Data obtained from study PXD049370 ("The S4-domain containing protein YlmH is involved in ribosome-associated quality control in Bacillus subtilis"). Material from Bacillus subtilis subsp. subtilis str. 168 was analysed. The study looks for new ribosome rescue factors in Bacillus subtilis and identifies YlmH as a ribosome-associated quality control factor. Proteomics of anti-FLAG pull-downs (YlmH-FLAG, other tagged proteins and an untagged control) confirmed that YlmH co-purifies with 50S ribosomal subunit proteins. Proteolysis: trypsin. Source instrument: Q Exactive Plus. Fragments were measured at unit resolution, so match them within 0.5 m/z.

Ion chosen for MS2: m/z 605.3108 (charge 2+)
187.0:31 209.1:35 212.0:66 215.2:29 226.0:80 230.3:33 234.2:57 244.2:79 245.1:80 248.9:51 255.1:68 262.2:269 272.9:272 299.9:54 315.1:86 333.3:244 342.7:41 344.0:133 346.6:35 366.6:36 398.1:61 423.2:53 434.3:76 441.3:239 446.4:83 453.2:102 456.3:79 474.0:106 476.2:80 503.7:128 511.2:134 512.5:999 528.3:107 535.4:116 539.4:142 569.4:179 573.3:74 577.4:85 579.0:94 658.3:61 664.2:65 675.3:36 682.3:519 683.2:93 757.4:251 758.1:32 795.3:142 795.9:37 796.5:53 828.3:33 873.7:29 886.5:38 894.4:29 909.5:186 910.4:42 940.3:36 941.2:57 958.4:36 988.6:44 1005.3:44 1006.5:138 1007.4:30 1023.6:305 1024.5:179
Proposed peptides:
1. SVNNIM[+15.9949]TSLSK (0.99)
PTMs: oxidation on M6; Elemental formula: C49H88N14O19S; Error: -0.0 ppm; Bond coverage: 6 of 10; Neutral mass: 1208.607 Da; Order taken from the database: S1-V2, N4-I5, S8-L9, S10-K11
Annotated peaks:
187.0,b2
234.2,y2
434.3,y4
446.4,y8-H2O(2+)
511.2,b5-NH3
512.5,y9(2+)
528.3,b5
535.4,y5
658.3,b6-NH3
675.3,b6
682.3,y6
683.2,y6 iso1
909.5,y8
910.4,y8 iso1
958.4,b9-H2O
1006.5,y9-NH3
1007.4,y9-NH3 iso1
1023.6,y9
1024.5,y9 iso1